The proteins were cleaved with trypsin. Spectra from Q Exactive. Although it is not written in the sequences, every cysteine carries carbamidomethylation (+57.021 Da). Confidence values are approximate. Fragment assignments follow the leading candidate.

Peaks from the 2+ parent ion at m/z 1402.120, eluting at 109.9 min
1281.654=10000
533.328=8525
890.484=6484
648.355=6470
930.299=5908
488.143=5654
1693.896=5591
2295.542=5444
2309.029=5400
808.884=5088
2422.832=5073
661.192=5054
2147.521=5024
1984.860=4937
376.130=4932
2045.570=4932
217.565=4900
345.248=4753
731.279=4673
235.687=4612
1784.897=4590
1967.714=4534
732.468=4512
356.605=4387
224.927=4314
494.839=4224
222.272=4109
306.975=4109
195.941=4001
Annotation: {"y3+ +VVK": 345.248, "y5+ +ST": 533.328, "y6+ +D": 648.355, "y8+ +EI": 890.484, "y11+ +DYL": 1281.654, "y14+ +WLL": 1693.896, "b4+": 376.130, "int PDCD": 488.143}
Top hit: SGACCSPDCDWLLDYLEIDSTVVK (probable, 90%)
Monoisotopic mass: 2802.2187 Da | Matched intensity: 34% | Bonds covered: 7 of 23 | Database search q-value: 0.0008 | Order taken from the database: S1-C4, C5-D10, W11-L13, D14-L16, E17-I18, S20-T21, V22-K24